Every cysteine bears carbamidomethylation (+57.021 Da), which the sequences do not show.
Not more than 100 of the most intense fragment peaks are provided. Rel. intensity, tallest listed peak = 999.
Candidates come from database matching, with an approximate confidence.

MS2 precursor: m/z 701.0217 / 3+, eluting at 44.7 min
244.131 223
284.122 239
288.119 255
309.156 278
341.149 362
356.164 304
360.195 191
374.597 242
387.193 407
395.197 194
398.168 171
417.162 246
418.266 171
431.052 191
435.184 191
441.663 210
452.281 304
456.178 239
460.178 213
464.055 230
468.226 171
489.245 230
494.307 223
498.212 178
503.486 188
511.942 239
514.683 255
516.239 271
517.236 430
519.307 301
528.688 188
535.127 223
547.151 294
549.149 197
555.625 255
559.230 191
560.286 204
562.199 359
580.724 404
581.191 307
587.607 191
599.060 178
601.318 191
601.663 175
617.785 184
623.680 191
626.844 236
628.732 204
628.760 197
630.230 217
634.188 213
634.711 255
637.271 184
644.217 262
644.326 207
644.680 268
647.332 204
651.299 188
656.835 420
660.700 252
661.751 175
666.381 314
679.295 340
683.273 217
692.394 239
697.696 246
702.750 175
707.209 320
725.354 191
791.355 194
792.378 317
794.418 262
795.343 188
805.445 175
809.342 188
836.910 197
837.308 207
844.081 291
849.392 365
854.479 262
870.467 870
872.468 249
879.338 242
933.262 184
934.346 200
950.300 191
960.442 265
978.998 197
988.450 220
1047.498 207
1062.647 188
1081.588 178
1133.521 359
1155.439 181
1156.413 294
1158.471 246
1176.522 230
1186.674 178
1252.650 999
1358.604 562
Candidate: ATDVEYLGPGEVGFFTASIK
ID confidence: 99%
Explained intensity: 20%; Bond coverage: 10 of 19
Matched peaks: {"288.119": "b3", "387.193": "b4", "418.266": "y4", "498.212": "b5-H2O", "516.239": "b5", "519.307": "y5", "626.844": "y12++", "651.299": "a6", "666.381": "y6", "679.295": "b6", "792.378": "b7", "849.392": "b8", "870.467": "y8", "1252.650": "y12"}

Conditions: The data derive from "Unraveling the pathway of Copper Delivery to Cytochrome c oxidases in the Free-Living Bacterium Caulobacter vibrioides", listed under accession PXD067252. The sample material stems from Caulobacter vibrioides NA1000. Sample conditions: strain: NA1000; material: whole cells. Cleaved with trypsin. Measured on timsTOF Pro.